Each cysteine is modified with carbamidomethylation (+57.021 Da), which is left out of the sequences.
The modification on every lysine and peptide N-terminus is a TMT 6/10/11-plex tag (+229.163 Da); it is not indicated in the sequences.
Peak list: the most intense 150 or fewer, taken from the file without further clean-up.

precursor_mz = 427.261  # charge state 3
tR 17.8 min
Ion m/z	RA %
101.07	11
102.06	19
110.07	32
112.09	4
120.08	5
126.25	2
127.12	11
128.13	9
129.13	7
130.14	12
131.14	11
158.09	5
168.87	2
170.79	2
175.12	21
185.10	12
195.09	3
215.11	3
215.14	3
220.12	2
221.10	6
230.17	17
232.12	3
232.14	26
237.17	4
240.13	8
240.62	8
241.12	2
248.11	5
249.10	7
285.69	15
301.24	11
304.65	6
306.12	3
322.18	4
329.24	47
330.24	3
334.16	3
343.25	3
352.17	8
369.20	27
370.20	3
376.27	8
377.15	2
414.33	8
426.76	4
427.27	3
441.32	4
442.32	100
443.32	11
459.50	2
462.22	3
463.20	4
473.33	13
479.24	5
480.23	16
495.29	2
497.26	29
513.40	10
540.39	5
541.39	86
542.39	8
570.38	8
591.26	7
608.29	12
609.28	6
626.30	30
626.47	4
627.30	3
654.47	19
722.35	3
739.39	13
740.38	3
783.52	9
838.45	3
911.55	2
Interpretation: VLVLEQHGR
Reliability: confident
Molecular formula: C54[13C]4H99N16[15N]O15
Calculated mass: 1278.7611 Da
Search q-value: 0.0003
From protein: All-trans-retinol 13,14-reductase (RETSAT, A0A8V0ZCJ6)
Location: 116-124
Protein's organism: Gallus gallus
Order not fixed by the main ion series: none
Marked peaks: 175.12 y1 | 232.14 y2 | 369.20 y3 | 185.10 y3(2+) | 497.26 y4 | 626.30 y5 | 739.39 y6 | 838.45 y7 | 329.24 b1 | 442.32 b2 | 541.39 b3 | 654.47 b4 | 783.52 b5 | 158.09 y1-NH3 | 215.11 y2-NH3 | 352.17 y3-NH3 | 479.24 y4-H2O | 480.23 y4-NH3 | 240.62 y4-NH3(2+) | 608.29 y5-H2O | 609.28 y5-NH3 | 304.65 y5-H2O(2+) | 722.35 y6-NH3 | 301.24 a1 | 414.33 a2 | 513.40 a3 | 195.09 int(HG) | 101.07 imm. Q | 102.06 imm. E | 110.07 imm. H | 112.09 imm. R-NH3 | 230.17 intact tag | 127.12 reporter | 128.13 reporter | 129.13 reporter | 130.14 reporter | 131.14 reporter | 241.12 y4-NH3(2+) iso1 | 330.24 b1 iso1 | 370.20 y3 iso1 | 443.32 b2 iso1 | 542.39 b3 iso1 | 627.30 y5 iso1

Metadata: The origin of the sample is Gallus gallus. Proteins were digested with trypsin. MS2 spectra: HCD, acquired on Q Exactive Plus.